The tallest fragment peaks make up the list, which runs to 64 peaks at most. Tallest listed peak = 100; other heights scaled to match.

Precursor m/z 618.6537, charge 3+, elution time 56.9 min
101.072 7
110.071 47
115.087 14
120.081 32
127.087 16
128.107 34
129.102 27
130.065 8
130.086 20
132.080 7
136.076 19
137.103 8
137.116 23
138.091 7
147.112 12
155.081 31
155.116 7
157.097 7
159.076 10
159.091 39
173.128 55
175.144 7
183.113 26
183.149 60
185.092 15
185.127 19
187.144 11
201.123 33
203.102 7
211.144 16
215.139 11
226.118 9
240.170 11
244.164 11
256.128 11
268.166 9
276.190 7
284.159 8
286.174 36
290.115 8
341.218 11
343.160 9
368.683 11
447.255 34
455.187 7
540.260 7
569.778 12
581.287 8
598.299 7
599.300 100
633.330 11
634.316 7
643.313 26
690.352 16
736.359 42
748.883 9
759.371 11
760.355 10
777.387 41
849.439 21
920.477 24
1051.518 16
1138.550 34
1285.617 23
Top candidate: VTTGPIFSMALHPSETR[+10.0083], very high
PTMs: a heavy SILAC label on R17; Formula: C75[13C]6H130N18[15N]4O25S; Theoretical neutral mass: 1852.9381 Da; Share of listed intensity explained: 61%; Backbone bonds with an ion: 10 of 16; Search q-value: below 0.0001; Protein match: WD repeat-containing protein 76 (WDR76, Q9H967); Organism: Homo sapiens
Interpreted peaks:
101.072 7 unknown
110.071 47 immonium H
115.087 14 unknown
120.081 32 immonium F
127.087 16 internal-GP-CO
128.107 34 unknown
129.102 27 unknown
130.065 8 unknown
130.086 20 unknown
132.080 7 unknown
136.076 19 unknown
137.103 8 unknown
137.116 23 unknown
138.091 7 unknown
147.112 12 unknown
155.081 31 internal-GP
155.116 7 unknown
157.097 7 internal-PS-CO
159.076 10 internal-TG
159.091 39 unknown
173.128 55 a2
175.144 7 unknown
183.113 26 b2-H2O
183.149 60 internal-PI-CO
185.092 15 internal-PS
185.127 19 y1
187.144 11 unknown
201.123 33 b2
203.102 7 internal-TT
211.144 16 internal-PI
215.139 11 unknown
226.118 9 unknown
240.170 11 unknown
244.164 11 unknown
256.128 11 internal-TGP
268.166 9 y2-H2O
276.190 7 unknown
284.159 8 b3-H2O
286.174 36 y2
290.115 8 internal-SMA
341.218 11 unknown
343.160 9 unknown
368.683 11 y6++
447.255 34 unknown
455.187 7 unknown
540.260 7 unknown
569.778 12 y10++
581.287 8 y5-H2O
598.299 7 unknown
599.300 100 y5
633.330 11 unknown
634.316 7 unknown
643.313 26 y11++
690.352 16 unknown
736.359 42 y6
748.883 9 unknown
759.371 11 unknown
760.355 10 unknown
777.387 41 unknown
849.439 21 y7
920.477 24 y8
1051.518 16 y9
1138.550 34 y10
1285.617 23 y11

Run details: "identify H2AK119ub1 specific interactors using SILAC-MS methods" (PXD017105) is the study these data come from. Taxonomy: Homo sapiens. Sample conditions: strain: HEK293T; material: nuclear extract pull-down; extract: mononucleosome pull-down, in-gel digest; bait: H2AK119ub1 mononucleosome and unmodified H2A mononucleosome mixed. Peptides were produced with trypsin as the protease. Which instrument and fragmentation? Q Exactive and HCD.